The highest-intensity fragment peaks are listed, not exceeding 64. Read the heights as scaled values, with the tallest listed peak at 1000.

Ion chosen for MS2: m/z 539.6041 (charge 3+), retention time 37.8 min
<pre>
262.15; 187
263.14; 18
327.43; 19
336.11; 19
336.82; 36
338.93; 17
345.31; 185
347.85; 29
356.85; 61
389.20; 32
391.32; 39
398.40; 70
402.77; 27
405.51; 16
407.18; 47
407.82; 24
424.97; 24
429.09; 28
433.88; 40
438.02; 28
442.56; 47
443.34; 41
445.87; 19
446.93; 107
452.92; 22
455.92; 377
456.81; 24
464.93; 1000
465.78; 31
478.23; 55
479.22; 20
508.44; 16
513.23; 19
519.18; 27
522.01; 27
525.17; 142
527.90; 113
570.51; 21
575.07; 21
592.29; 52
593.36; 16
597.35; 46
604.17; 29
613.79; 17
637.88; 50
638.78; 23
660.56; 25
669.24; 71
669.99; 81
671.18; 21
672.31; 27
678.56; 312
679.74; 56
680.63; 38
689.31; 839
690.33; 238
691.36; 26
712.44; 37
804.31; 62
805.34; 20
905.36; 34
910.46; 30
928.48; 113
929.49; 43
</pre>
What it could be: {"TGRKPTATDPNSESR": 0.99}
Formula: C64H109N23O26; Mass error: -0.6 ppm; Share of listed intensity explained: 73%; Bond coverage: 7 of 14; Measured neutral mass: 1615.790 Da; Stretches of unproven order: T1-A7, S14-R15
Fragment assignments: y_2 at 262.15; y_3 at 391.32; y_4 at 478.23; y_5 at 592.29; y_6 at 689.31; y_6++ at 345.31; y_7 at 804.31; y_7++ at 402.77; y_8 at 905.36; b_7 at 712.44; b_7++ at 356.85; b_8++ at 407.18; b_9 at 928.48; b_9++ at 464.93; b_13++ at 678.56; y_6-NH3 at 672.31; b_9-H2O at 910.46; b_9-H2O++ at 455.92; b_13-H2O+++ or b_13-NH3+++ at 446.93; y_4 13C at 479.22; y_5 13C at 593.36; y_6 13C at 690.33; y_7 13C at 805.34; b_9 13C at 929.49

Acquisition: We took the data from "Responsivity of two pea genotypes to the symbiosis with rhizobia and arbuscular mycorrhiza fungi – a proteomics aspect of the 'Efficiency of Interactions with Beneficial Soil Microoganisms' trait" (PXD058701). The specimen is from Lathyrus oleraceus. Recorded for this sample: strain: k-8274 (cv. Vendevil, highly responsive); material: root; treatment: Rhizobium leguminosarum bv. viciae RCAM 1026 + arbuscular mycorrhizal fungi; time: 4 weeks growth; medium: non-sterile soil. The sample was digested using trypsin. The measurements used LTQ Orbitrap as the mass spectrometer and CID for fragmentation. Fragment tolerance: 0.5 m/z.